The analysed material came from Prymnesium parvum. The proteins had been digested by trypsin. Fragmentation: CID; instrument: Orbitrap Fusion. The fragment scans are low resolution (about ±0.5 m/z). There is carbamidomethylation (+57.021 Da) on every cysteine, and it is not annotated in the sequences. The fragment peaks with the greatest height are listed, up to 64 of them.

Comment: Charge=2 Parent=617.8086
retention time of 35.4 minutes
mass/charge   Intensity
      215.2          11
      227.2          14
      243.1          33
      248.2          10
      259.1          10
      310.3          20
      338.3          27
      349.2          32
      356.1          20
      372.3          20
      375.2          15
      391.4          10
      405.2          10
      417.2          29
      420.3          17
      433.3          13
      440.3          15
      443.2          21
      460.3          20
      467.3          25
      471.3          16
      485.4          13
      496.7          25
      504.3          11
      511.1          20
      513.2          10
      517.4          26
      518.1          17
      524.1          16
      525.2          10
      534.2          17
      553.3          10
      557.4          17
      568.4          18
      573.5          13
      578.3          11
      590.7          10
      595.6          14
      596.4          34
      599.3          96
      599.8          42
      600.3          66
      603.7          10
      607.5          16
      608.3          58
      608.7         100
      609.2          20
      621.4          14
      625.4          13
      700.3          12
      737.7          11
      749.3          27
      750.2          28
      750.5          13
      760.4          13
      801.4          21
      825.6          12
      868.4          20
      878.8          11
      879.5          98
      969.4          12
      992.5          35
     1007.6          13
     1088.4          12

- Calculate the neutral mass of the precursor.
  Take the m/z, subtract 1.00728, multiply what remains by 2, and you get 1233.603 Da.

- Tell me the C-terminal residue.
  K, lysine.

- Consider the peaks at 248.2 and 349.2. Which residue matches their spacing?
  The separation is 101.0, consistent with threonine (T) at residue mass 101.0.

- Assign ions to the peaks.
  248.2 [y2 +TK], 349.2 [y3 +T], 420.3 [y4 +A], 534.2 [y5 +N], 621.4 [y6 +S], 879.5 [y8 +EE], 440.3 [y8(2+)], 992.5 [y9 +I], 553.3 [y10(2+) +L], 243.1 [b2 +EL], 485.4 [b4 +IE], 338.3 [b3-18], 467.3 [b4-18], 596.4 [b5-18], 868.4 [b8-18], 969.4 [b9-18], 215.2 [a2], 608.7 [parent-18(2+)]

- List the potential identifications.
  1. ELIEESNATTK, 99%

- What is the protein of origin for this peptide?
  Vacuolar protein 8 (AB1Y20_008379, A0AB34ISZ0), residues 611 to 621.